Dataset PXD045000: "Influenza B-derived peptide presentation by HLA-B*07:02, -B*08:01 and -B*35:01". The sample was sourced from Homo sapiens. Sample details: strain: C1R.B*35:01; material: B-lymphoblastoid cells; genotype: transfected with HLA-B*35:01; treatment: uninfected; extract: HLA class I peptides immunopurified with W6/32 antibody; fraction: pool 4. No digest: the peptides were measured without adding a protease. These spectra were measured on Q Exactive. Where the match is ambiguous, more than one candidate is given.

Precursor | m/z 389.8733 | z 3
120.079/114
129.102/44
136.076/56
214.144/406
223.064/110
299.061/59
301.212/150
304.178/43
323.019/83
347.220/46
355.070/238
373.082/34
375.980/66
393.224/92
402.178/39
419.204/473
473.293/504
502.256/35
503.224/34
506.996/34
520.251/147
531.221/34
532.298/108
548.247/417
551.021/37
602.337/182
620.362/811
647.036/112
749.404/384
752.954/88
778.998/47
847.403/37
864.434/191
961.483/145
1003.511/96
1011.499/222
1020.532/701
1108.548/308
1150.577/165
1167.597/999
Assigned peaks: {"393.22": "y3", "620.36": "y5", "749.40": "y6", "864.43": "y7", "1011.50": "y8", "304.18": "b2", "419.20": "b3", "548.25": "b4", "532.30": "y4-NH3", "847.40": "y7-NH3", "402.18": "b3-NH3", "531.22": "b4-NH3", "520.25": "a4", "1167.60": "precursor", "120.08": "Imm-F"}
Putative peptide: RFDEARARF
Confidence: very strong, 99%
Mods: none
Elemental formula: C51H78N18O14
Calculated mass: 1166.5945 Da
Error: +3.1 ppm
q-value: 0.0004
Source protein: Protein kinase C eta type (PRKCH, P24723)
Location: 450-458
Neutral mass: 1166.598 Da
Order taken from the database: A5-R6, A7-F9